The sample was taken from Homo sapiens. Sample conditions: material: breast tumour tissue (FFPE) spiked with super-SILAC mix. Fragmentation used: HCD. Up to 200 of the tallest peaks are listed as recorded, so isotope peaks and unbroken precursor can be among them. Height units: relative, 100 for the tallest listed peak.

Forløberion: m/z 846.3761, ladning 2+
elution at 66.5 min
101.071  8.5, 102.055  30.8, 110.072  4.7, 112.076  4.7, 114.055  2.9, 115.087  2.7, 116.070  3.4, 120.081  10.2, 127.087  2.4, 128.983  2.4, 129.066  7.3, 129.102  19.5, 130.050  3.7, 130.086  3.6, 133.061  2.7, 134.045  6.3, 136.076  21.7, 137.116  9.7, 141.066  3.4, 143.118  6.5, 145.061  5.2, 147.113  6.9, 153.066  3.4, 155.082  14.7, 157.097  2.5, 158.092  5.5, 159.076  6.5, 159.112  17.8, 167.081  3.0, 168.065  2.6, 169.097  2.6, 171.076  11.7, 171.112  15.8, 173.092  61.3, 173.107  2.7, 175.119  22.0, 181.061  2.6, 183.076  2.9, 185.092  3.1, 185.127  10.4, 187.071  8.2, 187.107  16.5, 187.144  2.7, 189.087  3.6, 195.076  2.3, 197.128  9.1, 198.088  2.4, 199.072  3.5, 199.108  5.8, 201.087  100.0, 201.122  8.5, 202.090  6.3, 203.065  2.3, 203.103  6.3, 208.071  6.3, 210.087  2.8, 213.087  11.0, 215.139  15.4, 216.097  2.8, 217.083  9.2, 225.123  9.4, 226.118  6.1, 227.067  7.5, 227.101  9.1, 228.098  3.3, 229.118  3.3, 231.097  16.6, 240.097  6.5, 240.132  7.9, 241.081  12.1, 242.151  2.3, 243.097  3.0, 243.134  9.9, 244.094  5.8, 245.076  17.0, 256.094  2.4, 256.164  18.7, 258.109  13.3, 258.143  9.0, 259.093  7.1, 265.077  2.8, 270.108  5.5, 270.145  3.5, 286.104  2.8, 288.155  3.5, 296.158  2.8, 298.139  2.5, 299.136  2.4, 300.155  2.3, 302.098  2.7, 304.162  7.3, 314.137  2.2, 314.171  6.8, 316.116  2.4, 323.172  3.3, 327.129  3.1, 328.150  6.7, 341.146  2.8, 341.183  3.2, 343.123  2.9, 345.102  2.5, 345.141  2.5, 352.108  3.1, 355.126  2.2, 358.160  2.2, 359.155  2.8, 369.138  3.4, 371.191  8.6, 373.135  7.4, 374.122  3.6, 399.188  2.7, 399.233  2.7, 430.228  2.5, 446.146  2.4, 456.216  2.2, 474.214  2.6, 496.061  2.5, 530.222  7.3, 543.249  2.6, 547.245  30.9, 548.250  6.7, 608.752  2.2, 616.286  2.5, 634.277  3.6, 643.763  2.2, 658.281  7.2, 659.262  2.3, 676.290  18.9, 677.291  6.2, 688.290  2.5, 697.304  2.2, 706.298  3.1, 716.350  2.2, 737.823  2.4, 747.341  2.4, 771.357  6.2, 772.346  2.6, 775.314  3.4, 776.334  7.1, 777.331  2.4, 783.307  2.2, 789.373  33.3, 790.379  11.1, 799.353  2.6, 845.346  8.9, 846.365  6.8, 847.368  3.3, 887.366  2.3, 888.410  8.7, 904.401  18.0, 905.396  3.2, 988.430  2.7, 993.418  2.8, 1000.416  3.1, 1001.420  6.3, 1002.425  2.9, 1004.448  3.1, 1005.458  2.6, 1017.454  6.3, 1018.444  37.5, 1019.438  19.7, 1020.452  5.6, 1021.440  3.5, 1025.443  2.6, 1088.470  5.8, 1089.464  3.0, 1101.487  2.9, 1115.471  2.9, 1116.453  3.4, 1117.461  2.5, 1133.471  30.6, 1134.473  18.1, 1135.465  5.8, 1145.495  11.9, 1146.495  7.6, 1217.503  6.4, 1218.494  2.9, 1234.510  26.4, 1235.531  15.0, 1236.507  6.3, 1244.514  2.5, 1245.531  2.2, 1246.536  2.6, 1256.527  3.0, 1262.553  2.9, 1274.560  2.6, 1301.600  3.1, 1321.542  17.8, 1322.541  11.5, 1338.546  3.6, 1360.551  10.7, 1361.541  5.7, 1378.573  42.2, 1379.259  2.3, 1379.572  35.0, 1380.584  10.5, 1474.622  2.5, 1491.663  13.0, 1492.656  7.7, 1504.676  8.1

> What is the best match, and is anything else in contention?
AELGSTDNDLERQED
ID confidence: 99%

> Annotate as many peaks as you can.
y1+ 134.045, y4+ 547.245, y5+ 676.290, y6+ 789.373, y7+ 904.401, y8+ 1018.444, y9+ 1133.471, y10+ 1234.510, y11+ 1321.542, y12+ 1378.573, y13+ 1491.663, b2+ 201.087, b3+ 314.171, b4+ 371.191, b11+ 1145.495, b12+ 1301.600, y2-H2O+ 245.076, y3-H2O+ 373.135, y3-NH3+ 374.122, y4-NH3+ 530.222, y5-H2O+ 658.281, y5-NH3+ 659.262, y6-H2O+ 771.357, y6-NH3+ 772.346, y7-NH3+ 887.366, y8-NH3+ 1001.420, y9-H2O+ 1115.471, y9-NH3+ 1116.453, y10-NH3+ 1217.503, y10-H2O++ 608.752, y12-H2O+ 1360.551, y13-NH3+ 1474.622, y13-NH3++ 737.823, b2-H2O+ 183.076, b3-H2O+ 296.158, a2+ 173.092, int. LG-CO 143.118, int. GS 145.061, int. ST-H2O 171.076, int. LG 171.112, int. ST 189.087, int. TD-H2O 199.072, int. DL-CO 201.122, int. EL-CO 215.139, int. TD 217.083, int. EL-H2O 225.123, int. DL 229.118, int. QE-H2O 240.097, int. LGS-H2O 240.132, int. EL 243.134, int. QE 258.109, int. LGS 258.143, int. ELG 300.155, int. DND 345.102, int. DLE 358.160, int. LER 399.233, int. ERQE 543.249, imm(Q) 101.071, imm(E) 102.055, b2+ iso1 202.090, y4+ iso1 548.250, y5+ iso1 677.291, y6+ iso1 790.379, y8-NH3+ iso1 1002.425, y9-NH3+ iso1 1117.461, y9+ iso1 1134.473, b11+ iso1 1146.495, y11+ iso1 1322.541, y12+ iso1 1379.572, y12+ iso2 1380.584, y13+ iso1 1492.656

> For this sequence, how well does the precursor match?
Against the calculated m/z of 846.3714, the error is +5.6 ppm.